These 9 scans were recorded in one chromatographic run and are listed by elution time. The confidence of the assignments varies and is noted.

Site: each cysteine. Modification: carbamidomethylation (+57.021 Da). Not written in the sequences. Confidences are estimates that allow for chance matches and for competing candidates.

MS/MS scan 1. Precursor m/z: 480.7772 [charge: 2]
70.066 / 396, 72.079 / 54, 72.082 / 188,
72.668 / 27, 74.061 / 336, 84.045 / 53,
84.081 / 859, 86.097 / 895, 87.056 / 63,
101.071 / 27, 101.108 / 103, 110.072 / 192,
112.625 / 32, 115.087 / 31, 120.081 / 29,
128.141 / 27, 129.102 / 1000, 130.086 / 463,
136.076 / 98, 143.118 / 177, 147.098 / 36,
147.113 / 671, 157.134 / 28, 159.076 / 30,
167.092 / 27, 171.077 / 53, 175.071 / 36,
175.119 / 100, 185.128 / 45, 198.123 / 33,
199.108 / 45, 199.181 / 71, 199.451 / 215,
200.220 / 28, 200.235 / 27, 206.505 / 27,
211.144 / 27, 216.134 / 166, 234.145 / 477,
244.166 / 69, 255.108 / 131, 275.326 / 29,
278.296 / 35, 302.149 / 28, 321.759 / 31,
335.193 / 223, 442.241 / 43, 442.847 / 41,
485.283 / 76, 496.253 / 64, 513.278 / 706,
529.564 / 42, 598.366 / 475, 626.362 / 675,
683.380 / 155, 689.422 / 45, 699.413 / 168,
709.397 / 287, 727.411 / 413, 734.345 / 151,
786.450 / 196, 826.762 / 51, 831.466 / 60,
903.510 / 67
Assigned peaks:
m/z 147.11: y1 +K
m/z 234.15: y2 +S
m/z 335.19: y3 +T
m/z 689.42: y7
m/z 442.24: b4
m/z 513.28: b5 +A
m/z 626.36: b6 +I
m/z 727.41: b7 +T
m/z 129.10: y1-H2O
m/z 130.09: y1-NH3
m/z 216.13: y2-H2O
m/z 255.11: b2-NH3
m/z 496.25: b5-NH3
m/z 709.40: b7-H2O
m/z 485.28: a5
m/z 598.37: a6
m/z 699.41: a7
m/z 157.13: AI-CO internal
m/z 185.13: AI internal
m/z 72.08: immonium V
m/z 74.06: immonium T
m/z 84.08: immonium K-NH3
m/z 86.10: immonium L/I
m/z 101.11: immonium K
First choice: DRVAAITSK
Probability: 0.99
Not ruled out: -

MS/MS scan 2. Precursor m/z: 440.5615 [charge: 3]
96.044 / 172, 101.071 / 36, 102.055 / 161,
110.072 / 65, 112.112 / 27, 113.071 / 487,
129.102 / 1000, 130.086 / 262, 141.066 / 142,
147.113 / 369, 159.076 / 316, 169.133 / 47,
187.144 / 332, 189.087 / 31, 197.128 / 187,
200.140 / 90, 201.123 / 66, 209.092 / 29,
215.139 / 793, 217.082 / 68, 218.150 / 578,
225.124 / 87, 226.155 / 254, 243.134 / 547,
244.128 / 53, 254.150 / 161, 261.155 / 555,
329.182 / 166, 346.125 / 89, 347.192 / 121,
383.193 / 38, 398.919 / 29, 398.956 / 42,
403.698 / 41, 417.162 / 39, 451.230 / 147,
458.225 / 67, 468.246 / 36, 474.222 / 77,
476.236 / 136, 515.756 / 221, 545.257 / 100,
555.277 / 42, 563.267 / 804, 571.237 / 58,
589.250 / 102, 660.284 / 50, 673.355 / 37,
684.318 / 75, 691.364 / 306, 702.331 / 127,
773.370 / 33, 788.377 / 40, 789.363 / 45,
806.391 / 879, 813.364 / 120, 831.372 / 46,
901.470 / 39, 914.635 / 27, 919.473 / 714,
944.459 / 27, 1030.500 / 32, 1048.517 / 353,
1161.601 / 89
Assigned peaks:
m/z 147.11: y1 +K
m/z 218.15: y2 +A
m/z 347.19: y3 +E
m/z 476.24: y4 +E
m/z 563.27: y5 +S
m/z 691.36: y6 +K
m/z 806.39: y7 +D
m/z 403.70: y7 2+
m/z 919.47: y8 +L
m/z 1048.52: y9 +E
m/z 1161.60: y10 +I
m/z 159.08: b2 +GT
m/z 129.10: y1-H2O
m/z 130.09: y1-NH3
m/z 200.14: y2-H2O
m/z 201.12: y2-NH3
m/z 329.18: y3-H2O
m/z 458.23: y4-H2O
m/z 545.26: y5-H2O
m/z 673.36: y6-H2O
m/z 788.38: y7-H2O
m/z 789.36: y7-NH3
m/z 901.47: y8-H2O
m/z 1030.50: y9-H2O
m/z 515.76: y9-H2O 2+
m/z 141.07: b2-H2O
m/z 254.15: b3-H2O
m/z 383.19: b4-H2O
m/z 187.14: TI-CO internal
m/z 189.09: SE-CO internal
m/z 197.13: TI-H2O internal
m/z 215.14: TI internal
m/z 217.08: SE internal
m/z 225.12: IE-H2O internal
m/z 243.13: IE internal
m/z 244.13: DK internal
m/z 346.13: SEE internal
m/z 417.16: SEEA internal
m/z 474.22: KSEE internal
m/z 102.06: immonium E
First choice: GTIELDKSEEAK
Probability: 0.99
Not ruled out: -

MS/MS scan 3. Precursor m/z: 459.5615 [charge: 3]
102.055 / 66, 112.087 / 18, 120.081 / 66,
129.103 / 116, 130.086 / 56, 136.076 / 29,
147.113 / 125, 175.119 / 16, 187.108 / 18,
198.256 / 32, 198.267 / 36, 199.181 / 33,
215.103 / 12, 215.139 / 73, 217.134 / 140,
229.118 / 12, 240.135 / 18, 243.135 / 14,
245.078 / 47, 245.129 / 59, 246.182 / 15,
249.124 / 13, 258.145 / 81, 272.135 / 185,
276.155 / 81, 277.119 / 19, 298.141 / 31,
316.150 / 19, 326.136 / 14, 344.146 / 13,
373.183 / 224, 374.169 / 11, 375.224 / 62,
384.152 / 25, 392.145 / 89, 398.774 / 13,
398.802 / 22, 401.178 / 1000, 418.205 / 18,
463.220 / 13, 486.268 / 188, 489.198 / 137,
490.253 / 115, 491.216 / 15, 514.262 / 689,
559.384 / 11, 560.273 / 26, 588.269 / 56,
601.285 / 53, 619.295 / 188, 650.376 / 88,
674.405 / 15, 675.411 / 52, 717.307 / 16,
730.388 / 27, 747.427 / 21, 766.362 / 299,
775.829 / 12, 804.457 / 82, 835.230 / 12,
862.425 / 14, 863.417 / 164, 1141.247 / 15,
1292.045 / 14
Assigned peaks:
m/z 147.11: y1 +K
m/z 276.16: y2 +E
m/z 375.22: y3 +V
m/z 490.25: y4 +D
m/z 619.30: y5 +E
m/z 766.36: y6 +F
m/z 863.42: y7 +P
m/z 272.14: b2 +RD
m/z 401.18: b3 +E
m/z 514.26: b4 +I
m/z 129.10: y1-H2O
m/z 130.09: y1-NH3
m/z 258.15: y2-H2O
m/z 601.29: y5-H2O
m/z 384.15: b3-NH3
m/z 249.12: b4-NH3 2+
m/z 373.18: a3
m/z 486.27: a4
m/z 187.11: DV-CO internal
m/z 215.10: DV internal
m/z 215.14: EI-CO internal
m/z 217.13: PF-CO internal
m/z 229.12: VE internal
m/z 243.14: EI internal
m/z 245.08: DE internal
m/z 245.13: PF internal
m/z 277.12: FE internal
m/z 326.14: EDV-H2O internal
m/z 344.15: EDV internal
m/z 374.17: PFE internal
m/z 392.15: FED internal
m/z 489.20: PFED internal
m/z 491.22: FEDV internal
m/z 588.27: PFEDV internal
m/z 717.31: PFEDVE internal
m/z 102.06: immonium E
m/z 112.09: immonium R-NH3
m/z 120.08: immonium F
First choice: RDEIPFEDVEK
Probability: 0.99
Not ruled out: -

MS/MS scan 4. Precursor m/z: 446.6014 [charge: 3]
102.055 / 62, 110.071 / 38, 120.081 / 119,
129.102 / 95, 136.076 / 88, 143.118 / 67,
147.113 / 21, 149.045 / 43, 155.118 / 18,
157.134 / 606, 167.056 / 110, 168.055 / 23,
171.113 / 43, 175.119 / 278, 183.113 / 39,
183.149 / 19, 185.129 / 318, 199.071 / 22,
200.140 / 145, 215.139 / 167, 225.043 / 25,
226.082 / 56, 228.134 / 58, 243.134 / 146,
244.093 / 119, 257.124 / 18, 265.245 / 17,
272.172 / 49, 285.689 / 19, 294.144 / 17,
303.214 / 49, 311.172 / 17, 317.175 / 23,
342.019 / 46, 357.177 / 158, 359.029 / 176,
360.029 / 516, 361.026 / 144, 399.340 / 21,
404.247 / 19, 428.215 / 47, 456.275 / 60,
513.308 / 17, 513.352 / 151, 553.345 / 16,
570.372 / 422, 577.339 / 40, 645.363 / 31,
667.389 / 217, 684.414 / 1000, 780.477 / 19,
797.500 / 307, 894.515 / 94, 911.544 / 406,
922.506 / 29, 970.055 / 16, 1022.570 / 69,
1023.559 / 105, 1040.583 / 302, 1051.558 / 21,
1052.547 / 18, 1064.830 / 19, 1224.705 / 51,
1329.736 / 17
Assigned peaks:
m/z 175.12: y1 +R
m/z 303.21: y2 +K
m/z 513.35: y4 +PL
m/z 570.37: y5 +G
m/z 285.69: y5 2+
m/z 684.41: y6 +N
m/z 797.50: y7 +I
m/z 911.54: y8 +N
m/z 456.28: y8 2+
m/z 1040.58: y9 +E
m/z 577.34: y10 2+ +L
m/z 1224.71: y11 +A
m/z 185.13: b2 +LA
m/z 922.51: b9
m/z 200.14: y3-NH3 2+
m/z 553.35: y5-NH3
m/z 667.39: y6-NH3
m/z 780.48: y7-NH3
m/z 894.52: y8-NH3
m/z 1022.57: y9-H2O
m/z 1023.56: y9-NH3
m/z 157.13: a2
m/z 215.14: LE-CO internal
m/z 226.08: EN-H2O internal
m/z 228.13: NI internal
m/z 243.13: LE internal
m/z 244.09: EN internal
m/z 357.18: LEN internal
m/z 428.22: ALEN internal
m/z 102.06: immonium E
First choice: LALENINGPLKR
Probability: 0.99
Not ruled out: -

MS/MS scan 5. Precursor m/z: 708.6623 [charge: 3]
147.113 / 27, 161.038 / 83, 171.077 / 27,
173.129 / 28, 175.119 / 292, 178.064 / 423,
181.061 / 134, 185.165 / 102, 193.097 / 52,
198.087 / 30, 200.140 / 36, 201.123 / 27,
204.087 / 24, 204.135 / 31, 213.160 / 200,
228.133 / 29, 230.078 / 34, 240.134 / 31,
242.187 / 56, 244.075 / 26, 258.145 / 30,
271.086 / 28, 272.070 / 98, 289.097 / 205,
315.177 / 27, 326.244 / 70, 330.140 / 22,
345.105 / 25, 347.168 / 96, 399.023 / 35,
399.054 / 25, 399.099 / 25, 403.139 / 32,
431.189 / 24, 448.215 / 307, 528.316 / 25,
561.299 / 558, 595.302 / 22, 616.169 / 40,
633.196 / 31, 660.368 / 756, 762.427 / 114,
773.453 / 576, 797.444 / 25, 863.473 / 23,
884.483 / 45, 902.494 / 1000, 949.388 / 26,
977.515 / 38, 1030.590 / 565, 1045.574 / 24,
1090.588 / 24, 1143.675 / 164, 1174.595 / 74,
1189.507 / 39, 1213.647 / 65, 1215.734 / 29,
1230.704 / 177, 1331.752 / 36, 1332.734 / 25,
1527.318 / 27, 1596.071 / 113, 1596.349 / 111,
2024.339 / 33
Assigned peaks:
m/z 175.12: y1 +R
m/z 347.17: y3 +GD
m/z 448.22: y4 +T
m/z 561.30: y5 +L
m/z 660.37: y6 +V
m/z 773.45: y7 +I
m/z 902.49: y8 +E
m/z 1030.59: y9 +K
m/z 1143.68: y10 +L
m/z 1230.70: y11 +S
m/z 1331.75: y12 +T
m/z 289.10: b2 +CQ
m/z 403.14: b3 +N
m/z 633.20: b5 +DD
m/z 330.14: y3-NH3
m/z 431.19: y4-NH3
m/z 884.48: y8-H2O
m/z 271.09: b2-H2O
m/z 272.07: b2-NH3
m/z 616.17: b5-NH3
m/z 173.13: SL-CO internal
m/z 185.17: IV-CO internal
m/z 201.12: SL internal
m/z 213.16: IV internal
m/z 230.08: ND internal
m/z 240.13: KE-H2O internal
m/z 242.19: LK internal
m/z 258.15: KE internal
m/z 326.24: IVL internal
m/z 345.11: NDD internal
First choice: CQNDDCTSLKEIVLTGDR
Probability: 0.99
Not ruled out: -

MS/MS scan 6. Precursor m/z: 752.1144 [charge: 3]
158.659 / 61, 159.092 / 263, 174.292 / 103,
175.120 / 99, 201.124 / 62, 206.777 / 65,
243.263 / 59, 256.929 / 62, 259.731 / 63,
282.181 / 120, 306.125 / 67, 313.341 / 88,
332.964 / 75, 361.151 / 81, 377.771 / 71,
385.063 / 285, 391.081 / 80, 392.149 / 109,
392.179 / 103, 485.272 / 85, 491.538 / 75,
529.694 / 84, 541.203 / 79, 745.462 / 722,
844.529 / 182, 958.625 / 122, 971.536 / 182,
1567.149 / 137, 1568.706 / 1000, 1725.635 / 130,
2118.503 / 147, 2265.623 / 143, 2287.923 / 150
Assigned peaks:
m/z 745.46: y7
m/z 844.53: y8 +V
m/z 485.27: b5
m/z 282.18: b3-NH3
m/z 159.09: immonium W
First choice: GIKADGLLWGASKLVPIAFGIK
Probability: 0.60
Not ruled out: other (0.40)

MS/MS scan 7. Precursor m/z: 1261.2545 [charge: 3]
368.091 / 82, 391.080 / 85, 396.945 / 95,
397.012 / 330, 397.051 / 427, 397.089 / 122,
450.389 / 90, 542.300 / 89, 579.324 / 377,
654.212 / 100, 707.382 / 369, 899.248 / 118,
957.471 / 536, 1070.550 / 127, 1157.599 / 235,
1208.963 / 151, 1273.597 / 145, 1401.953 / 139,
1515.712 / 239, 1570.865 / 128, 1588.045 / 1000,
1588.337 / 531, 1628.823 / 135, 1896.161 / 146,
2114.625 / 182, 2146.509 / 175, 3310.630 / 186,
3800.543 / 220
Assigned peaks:
m/z 579.32: y5
m/z 707.38: y6 +Q
m/z 957.47: y8 +SY
m/z 1070.55: y9 +L
m/z 1157.60: y10 +S
First choice: STIDMNNEISAAELFESSTNLNNESLSYQSGFLR
Probability: 0.60
Not ruled out: other (0.40)

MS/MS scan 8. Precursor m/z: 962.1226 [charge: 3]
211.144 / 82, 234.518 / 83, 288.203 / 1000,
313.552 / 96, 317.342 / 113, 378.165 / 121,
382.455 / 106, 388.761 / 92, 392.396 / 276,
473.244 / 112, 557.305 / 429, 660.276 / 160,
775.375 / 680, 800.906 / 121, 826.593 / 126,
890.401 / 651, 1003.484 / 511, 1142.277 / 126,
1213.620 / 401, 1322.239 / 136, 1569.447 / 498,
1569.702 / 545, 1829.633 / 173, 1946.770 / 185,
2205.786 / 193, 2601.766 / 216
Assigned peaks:
m/z 288.20: y2 +LR
m/z 557.31: y5 +GPD
m/z 775.38: y7 +SM
m/z 890.40: y8 +D
m/z 1003.48: y9 +L
m/z 1213.62: y11 +PI
m/z 378.17: b3 +ETF
m/z 211.14: PI internal
First choice: ETFIYQWLDTEMNPILDSMGPDLR
Probability: 0.90
Not ruled out: -

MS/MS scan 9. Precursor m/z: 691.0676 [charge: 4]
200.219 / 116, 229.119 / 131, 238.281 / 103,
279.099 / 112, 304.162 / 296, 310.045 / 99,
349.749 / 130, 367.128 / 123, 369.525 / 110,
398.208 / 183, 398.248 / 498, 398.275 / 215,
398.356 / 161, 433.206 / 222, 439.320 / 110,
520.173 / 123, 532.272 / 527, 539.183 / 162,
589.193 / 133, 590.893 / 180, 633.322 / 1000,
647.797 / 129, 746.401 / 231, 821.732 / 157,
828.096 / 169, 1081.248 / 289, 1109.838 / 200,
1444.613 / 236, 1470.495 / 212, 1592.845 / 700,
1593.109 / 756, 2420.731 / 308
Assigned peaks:
m/z 304.16: y2 +ER
m/z 433.21: y3 +E
m/z 532.27: y4 +V
m/z 633.32: y5 +T
m/z 746.40: y6 +L
m/z 279.10: b2 +YD
m/z 539.18: b4 +EM
First choice: YDEMVDAMKEVVEM(ox)AEELTVEER
Probability: 0.50
Not ruled out: YDEMVDAM(ox)KEVVEMAEELTVEER (0.35); other (0.15)
Positional isomers that this scan does not fully resolve.

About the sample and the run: The sample comes from Schistosoma mansoni. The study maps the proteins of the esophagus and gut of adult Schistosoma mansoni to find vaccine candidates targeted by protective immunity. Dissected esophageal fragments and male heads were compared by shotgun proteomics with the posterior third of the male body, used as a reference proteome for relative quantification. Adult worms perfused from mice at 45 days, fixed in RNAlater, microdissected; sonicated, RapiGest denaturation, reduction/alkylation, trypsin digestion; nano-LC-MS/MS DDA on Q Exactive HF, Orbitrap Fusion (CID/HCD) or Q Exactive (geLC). Experimental condition: material: esophageal fragment; time: adult, 45 days after mouse infection. The digestion used trypsin.